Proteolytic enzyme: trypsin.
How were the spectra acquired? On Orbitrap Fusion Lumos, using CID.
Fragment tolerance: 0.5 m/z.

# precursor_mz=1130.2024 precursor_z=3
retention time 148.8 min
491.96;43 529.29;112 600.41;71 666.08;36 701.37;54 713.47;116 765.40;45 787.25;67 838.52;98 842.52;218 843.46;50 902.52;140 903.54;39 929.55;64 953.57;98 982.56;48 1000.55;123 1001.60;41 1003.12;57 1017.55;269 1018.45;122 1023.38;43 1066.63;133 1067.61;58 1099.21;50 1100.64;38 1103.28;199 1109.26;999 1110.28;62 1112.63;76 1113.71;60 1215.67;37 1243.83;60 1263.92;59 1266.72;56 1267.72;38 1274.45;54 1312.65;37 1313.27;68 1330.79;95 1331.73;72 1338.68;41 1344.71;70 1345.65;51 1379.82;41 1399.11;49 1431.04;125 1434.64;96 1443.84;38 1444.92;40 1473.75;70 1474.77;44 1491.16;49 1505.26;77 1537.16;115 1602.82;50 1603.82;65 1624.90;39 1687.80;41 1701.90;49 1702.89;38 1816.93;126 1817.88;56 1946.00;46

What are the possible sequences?
[+229.1629]-SPDALESAQSEEEVDELSLIDHNEIM[+15.9949]SR [99%]

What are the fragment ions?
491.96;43 [none] 529.29;112 [b3] 600.41;71 [b4] 666.08;36 [y11^2] 701.37;54 [none] 713.47;116 [b5] 765.40;45 [y6] 787.25;67 [none] 838.52;98 [none] 842.52;218 [b6] 843.46;50 [b6 iso1] 902.52;140 [y7] 903.54;39 [y7 iso1] 929.55;64 [b7] 953.57;98 [none] 982.56;48 [b8-H2O] 1000.55;123 [b8] 1001.60;41 [b8 iso1] 1003.12;57 [none] 1017.55;269 [y8] 1018.45;122 [y8 iso1] 1023.38;43 [none] 1066.63;133 [none] 1067.61;58 [none] 1099.21;50 [none] 1100.64;38 [a9] 1103.28;199 [none] 1109.26;999 [none] 1110.28;62 [none] 1112.63;76 [y9-H2O] 1113.71;60 [y9-H2O iso1] 1215.67;37 [b10] 1243.83;60 [none] 1263.92;59 [none] 1266.72;56 [none] 1267.72;38 [none] 1274.45;54 [y22^2] 1312.65;37 [none] 1313.27;68 [none] 1330.79;95 [y11] 1331.73;72 [y11 iso1] 1338.68;41 [y23^2] 1344.71;70 [b11] 1345.65;51 [b11 iso1] 1379.82;41 [none] 1399.11;49 [none] 1431.04;125 [y25^2] 1434.64;96 [b24^2] 1443.84;38 [y12] 1444.92;40 [y12 iso1] 1473.75;70 [b12] 1474.77;44 [b12 iso1] 1491.16;49 [none] 1505.26;77 [none] 1537.16;115 [y27^2] 1602.82;50 [b13] 1603.82;65 [none] 1624.90;39 [none] 1687.80;41 [y14] 1701.90;49 [b14] 1702.89;38 [b14 iso1] 1816.93;126 [b15] 1817.88;56 [b15 iso1] 1946.00;46 [b16]

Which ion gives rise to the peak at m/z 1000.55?
m/z 1000.55 represents b8, namely the first 8 residues (SPDALESA), charge 1+.

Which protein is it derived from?
Rap guanine nucleotide exchange factor 1 (RAPGEF1, Q13905), residues 652 to 679.